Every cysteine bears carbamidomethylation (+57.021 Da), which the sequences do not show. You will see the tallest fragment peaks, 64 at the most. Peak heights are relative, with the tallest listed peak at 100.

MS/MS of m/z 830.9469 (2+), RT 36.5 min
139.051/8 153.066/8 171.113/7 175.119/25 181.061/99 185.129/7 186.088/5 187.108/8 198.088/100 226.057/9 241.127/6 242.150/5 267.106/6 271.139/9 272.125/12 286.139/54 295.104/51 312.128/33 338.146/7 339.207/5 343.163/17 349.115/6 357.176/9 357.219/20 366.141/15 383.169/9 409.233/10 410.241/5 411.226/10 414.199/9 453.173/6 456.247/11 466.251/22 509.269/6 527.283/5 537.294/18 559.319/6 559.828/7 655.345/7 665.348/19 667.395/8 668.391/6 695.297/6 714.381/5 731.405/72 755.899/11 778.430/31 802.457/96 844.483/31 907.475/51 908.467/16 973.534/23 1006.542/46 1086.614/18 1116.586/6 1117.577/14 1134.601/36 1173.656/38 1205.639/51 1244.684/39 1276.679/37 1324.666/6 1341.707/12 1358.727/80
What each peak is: 175.119 = y1 +R; 409.233 = y3 +PH; 466.251 = y4 +G; 537.294 = y5 +A; 665.348 = y6 +Q; 778.430 = y7 +I; 907.475 = y8 +E; 1006.542 = y9 +V; 1134.601 = y10 +Q; 1205.639 = y11 +A; 1276.679 = y12 +A; 171.113 = b2 +LG; 286.139 = b3 +D; 456.247 = b5 +VA; 527.283 = b6 +A; 655.345 = b7 +Q; 1116.586 = y10-H2O; 1117.577 = y10-NH3; 1358.727 = y13-NH3; 509.269 = b6-H2O; 242.150 = int VAA; 271.139 = int AAQ; 272.125 = int GDV; 343.163 = int GDVA; 357.176 = int QVE
Interpretation: LGDVAAQVEIQAGPHR [leaning] / LGDVAAQVELQAGPHR [doubtful]
Mass alone cannot separate the I and L versions.
Precursor neutral mass: 1659.879 Da

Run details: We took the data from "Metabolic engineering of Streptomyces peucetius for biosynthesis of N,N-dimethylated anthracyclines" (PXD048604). Biological source: Streptomyces peucetius subsp. caesius. Cleavage enzyme: trypsin. Tandem mass spectra were obtained on Q Exactive HF by means of HCD fragmentation.